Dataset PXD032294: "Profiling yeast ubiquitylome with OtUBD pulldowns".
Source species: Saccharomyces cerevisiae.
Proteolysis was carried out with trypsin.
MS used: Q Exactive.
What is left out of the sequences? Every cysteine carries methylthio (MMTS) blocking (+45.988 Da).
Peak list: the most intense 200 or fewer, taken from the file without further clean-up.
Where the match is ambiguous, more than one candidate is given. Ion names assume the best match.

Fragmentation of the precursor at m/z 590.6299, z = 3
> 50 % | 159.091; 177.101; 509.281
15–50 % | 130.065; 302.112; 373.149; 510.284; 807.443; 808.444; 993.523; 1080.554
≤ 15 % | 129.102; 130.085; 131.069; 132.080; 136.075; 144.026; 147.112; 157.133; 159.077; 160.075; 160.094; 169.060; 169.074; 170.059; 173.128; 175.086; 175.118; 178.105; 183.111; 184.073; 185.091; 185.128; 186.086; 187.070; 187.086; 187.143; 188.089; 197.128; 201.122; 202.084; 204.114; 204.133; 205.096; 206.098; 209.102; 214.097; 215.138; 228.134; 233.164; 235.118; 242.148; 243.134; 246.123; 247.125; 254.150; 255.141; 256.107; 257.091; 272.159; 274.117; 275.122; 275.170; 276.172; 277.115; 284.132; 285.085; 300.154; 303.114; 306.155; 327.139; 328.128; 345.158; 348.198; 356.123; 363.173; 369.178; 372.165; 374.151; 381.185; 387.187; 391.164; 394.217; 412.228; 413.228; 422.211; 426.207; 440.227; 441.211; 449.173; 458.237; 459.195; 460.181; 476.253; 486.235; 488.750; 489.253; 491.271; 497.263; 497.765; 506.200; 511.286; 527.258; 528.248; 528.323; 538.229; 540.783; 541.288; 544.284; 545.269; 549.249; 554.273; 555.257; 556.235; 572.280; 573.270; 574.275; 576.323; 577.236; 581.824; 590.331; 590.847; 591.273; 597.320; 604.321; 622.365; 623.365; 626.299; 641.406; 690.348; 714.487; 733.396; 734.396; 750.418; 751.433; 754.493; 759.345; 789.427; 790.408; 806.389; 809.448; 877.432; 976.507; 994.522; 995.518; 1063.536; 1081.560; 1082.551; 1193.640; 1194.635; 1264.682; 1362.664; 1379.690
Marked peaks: {"147.112": "y1", "204.133": "y2", "275.170": "y3", "412.228": "y4", "509.281": "y5", "255.141": "y5 2+", "622.365": "y6", "750.418": "y7", "807.443": "y8", "993.523": "y9", "497.263": "y9 2+", "1080.554": "y10", "540.783": "y10 2+", "1193.640": "y11", "597.320": "y11 2+", "1264.682": "y12", "1379.690": "y13", "690.348": "y13 2+", "205.096": "b2", "506.200": "b4", "577.236": "b5", "129.102": "y1-H2O", "130.085": "y1-NH3", "394.217": "y4-H2O", "733.396": "y7-NH3", "790.408": "y8-NH3", "976.507": "y9-NH3", "488.750": "y9-NH3 2+", "1063.536": "y10-NH3", "1362.664": "y13-NH3", "187.086": "b2-H2O", "759.345": "b7-H2O", "177.101": "a2", "157.133": "int(AL-CO)", "159.077": "int(DA-CO)", "173.128": "int(LS-CO)", "183.111": "int(LS-H2O)", "185.128": "int(AL)", "186.086": "int(GQ)", "187.070": "int(DA)", "201.122": "int(LS)", "209.102": "int(HA)", "235.118": "int(PH)", "242.148": "int(QL)", "246.123": "int(SW-CO)", "254.150": "int(ALS-H2O)", "256.107": "int(SW-H2O)", "272.159": "int(ALS)", "274.117": "int(SW)", "300.154": "int(DAL)", "302.112": "int(WD)", "306.155": "int(PHA)", "363.173": "int(PHAG)", "372.165": "int(WGQ)", "373.149": "int(WDA)", "387.187": "int(DALS)", "458.237": "int(ALSW)", "459.195": "int(SWGQ)", "486.235": "int(WDAL)", "159.091": "imm(W)", "160.094": "imm(W) 13C", "178.105": "a2 13C", "188.089": "b2-H2O 13C", "206.098": "b2 13C", "247.125": "int(SW-CO) 13C", "275.122": "int(SW) 13C", "276.172": "y3 13C", "303.114": "int(WD) 13C", "374.151": "int(WDA) 13C", "413.228": "y4 13C", "489.253": "y9-NH3 2+ 13C", "497.765": "y9 2+ 13C", "510.284": "y5 13C", "511.286": "y5 13C2", "541.288": "y10 2+ 13C", "623.365": "y6 13C", "734.396": "y7-NH3 13C", "808.444": "y8 13C", "809.448": "y8 13C2", "994.522": "y9 13C", "995.518": "y9 13C2", "1081.560": "y10 13C", "1194.635": "y11 13C"}
Candidate: GFWDALSWGQLPHAGK
Assignment confidence: 99%
Modified residues: none
Elemental formula: C84H116N22O21
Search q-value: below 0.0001
Organism: Saccharomyces cerevisiae
Measured neutral mass: 1768.868 Da
Residues whose order the peaks leave open: G1-F2